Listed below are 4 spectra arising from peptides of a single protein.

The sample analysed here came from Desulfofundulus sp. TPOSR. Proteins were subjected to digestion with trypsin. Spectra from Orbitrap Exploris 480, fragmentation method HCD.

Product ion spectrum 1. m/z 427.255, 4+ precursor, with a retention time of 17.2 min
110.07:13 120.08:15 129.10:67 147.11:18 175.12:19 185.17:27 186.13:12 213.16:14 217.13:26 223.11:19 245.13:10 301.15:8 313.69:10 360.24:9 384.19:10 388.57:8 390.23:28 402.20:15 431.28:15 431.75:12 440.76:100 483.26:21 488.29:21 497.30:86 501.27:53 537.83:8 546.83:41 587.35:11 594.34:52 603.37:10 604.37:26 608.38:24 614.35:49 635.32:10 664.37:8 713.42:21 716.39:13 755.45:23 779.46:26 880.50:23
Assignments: 175.12 y1 | 360.24 y3 | 431.28 y4 | 594.34 y5 | 779.46 y7 | 390.23 y7²⁺ | 880.50 y8 | 440.76 y8²⁺ | 497.30 y9²⁺ | 546.83 y10²⁺ | 603.37 y11²⁺ | 186.13 b2 | 301.15 b3 | 402.20 b4 | 501.27 b5 | 614.35 b6 | 713.42 b7 | 431.75 y8-H2O²⁺ | 488.29 y9-H2O²⁺ | 537.83 y10-H2O²⁺ | 384.19 b4-H2O | 483.26 b5-H2O | 185.17 int(VL-CO) | 213.16 int(VL)
Potential peptides:
#1 KGDTVLVLTGKYAGKR (0.99)

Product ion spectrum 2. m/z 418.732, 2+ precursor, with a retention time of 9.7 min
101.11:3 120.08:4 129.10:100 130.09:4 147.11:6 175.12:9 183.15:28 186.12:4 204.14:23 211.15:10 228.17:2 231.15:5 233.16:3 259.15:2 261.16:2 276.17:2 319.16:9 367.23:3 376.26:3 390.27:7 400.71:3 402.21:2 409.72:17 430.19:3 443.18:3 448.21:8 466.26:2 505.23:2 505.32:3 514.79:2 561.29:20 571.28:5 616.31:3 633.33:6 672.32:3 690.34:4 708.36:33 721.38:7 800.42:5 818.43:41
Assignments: 147.11 y1 | 204.14 y2 | 319.16 y3 | 448.21 y4 | 561.29 y5 | 708.36 y6 | 276.17 b2 | 633.33 b5 | 129.10 y1-H2O | 130.09 y1-NH3 | 186.12 y2-H2O | 430.19 y4-H2O | 259.15 b2-NH3 | 101.11 a1 | 505.23 int(FLED) | 120.08 imm. F
Potential peptides:
#1 KFLEDGK (0.99)

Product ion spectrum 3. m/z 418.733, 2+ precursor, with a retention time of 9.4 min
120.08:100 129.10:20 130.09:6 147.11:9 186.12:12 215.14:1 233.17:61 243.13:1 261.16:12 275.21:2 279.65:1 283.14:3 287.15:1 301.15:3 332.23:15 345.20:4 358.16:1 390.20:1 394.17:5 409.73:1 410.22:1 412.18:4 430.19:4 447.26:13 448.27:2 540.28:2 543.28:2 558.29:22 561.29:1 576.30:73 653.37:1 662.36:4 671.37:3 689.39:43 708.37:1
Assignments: 147.11 y1 | 275.21 y2 | 332.23 y3 | 447.26 y4 | 576.30 y5 | 689.39 y6 | 345.20 y6²⁺ | 261.16 b2 | 390.20 b3 | 129.10 y1-H2O | 130.09 y1-NH3 | 558.29 y5-H2O | 279.65 y5-H2O²⁺ | 671.37 y6-H2O | 233.17 a2 | 186.12 int(GK) | 215.14 int(LE-CO) | 243.13 int(LE) | 301.15 int(DGK) | 358.16 int(LED) | 430.19 int(EDGK) | 120.08 imm. F
Potential peptides:
#1 FLEDGKK (0.99)

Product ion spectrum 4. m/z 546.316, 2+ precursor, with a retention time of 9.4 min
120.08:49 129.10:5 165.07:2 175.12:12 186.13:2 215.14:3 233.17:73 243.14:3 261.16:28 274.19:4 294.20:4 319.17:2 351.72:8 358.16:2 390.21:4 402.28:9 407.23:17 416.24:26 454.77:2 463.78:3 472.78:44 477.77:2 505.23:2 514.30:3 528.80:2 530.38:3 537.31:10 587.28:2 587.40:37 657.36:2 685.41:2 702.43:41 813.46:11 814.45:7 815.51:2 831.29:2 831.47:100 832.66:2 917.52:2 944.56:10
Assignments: 175.12 y1 | 274.19 y2 | 402.28 y3 | 530.38 y4 | 587.40 y5 | 294.20 y5²⁺ | 702.43 y6 | 351.72 y6²⁺ | 831.47 y7 | 416.24 y7²⁺ | 944.56 y8 | 472.78 y8²⁺ | 261.16 b2 | 390.21 b3 | 505.23 b4 | 813.46 y7-H2O | 814.45 y7-NH3 | 407.23 y7-H2O²⁺ | 463.78 y8-H2O²⁺ | 233.17 a2 | 537.31 precursor-H2O²⁺ | 186.13 int(GK) | 215.14 int(LE-CO) | 243.14 int(LE) | 358.16 int(LED) | 120.08 imm. F
Potential peptides:
#1 FLEDGKKVR (0.99)

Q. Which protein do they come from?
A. Large ribosomal subunit protein uL24 (rplX, A0A1M6G8N8, Desulfofundulus thermosubterraneus).

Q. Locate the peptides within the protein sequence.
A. KGDTVLVLTGKYAGKR (8-23), KFLEDGK (87-93), FLEDGKK (88-94), FLEDGKKVR (88-96).

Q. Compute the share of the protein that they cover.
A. Residue count: 26 covered of 106 total (25%).